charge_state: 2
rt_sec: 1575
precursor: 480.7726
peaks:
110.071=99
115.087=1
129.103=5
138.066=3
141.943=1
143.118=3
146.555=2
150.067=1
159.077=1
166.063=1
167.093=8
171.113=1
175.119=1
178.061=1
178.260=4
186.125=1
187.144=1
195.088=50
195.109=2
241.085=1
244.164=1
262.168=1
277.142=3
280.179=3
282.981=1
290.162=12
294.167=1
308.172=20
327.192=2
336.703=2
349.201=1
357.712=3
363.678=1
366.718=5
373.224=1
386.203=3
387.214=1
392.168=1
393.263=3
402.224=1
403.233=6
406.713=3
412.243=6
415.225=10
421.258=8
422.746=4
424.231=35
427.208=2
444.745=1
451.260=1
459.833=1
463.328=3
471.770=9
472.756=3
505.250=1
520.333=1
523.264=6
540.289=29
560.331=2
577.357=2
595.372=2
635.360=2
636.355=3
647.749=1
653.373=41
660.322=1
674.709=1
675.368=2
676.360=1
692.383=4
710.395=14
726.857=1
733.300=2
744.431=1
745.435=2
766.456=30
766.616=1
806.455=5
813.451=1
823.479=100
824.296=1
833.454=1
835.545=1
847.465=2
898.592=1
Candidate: HGIIHRDL [65%]; or HGILHRDL [35%]
I/L variants: identical fragment masses.
Measured neutral mass: 959.531 Da
Peak identities, taking the likeliest candidate:
823.479  y7+
110.071  Imm-H
195.088  b2+
653.373  y5+
766.456  y6+
540.289  y4+
308.172  b3+
290.162  b3-H2O+
415.225  b7++
471.770  prec-H2O++
421.258  b4+
167.093  a2+
403.233  y3+
412.243  y7++
523.264  y4-NH3+
806.455  y7-NH3+
357.712  b6++
386.203  y3-NH3+
406.713  b7-NH3++
393.263  a4+
280.179  a3+
143.118  internal-GI-CO
327.192  y5++
635.360  y5-H2O+
349.201  b6-NH3++
294.167  internal-HR
171.113  internal-GI
520.333  internal-IIHR

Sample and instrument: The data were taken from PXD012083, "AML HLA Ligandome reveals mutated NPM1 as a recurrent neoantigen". Source organism: Homo sapiens. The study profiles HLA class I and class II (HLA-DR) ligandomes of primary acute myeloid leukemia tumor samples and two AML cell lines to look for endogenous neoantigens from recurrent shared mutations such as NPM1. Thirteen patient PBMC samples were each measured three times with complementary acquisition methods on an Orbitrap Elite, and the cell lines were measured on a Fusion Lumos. The sample: clinical group: acute myeloid leukemia; extract: HLA-bound peptides (immunoprecipitation). Enzyme field: none; sample not digested. Peptides were fragmented with HCD.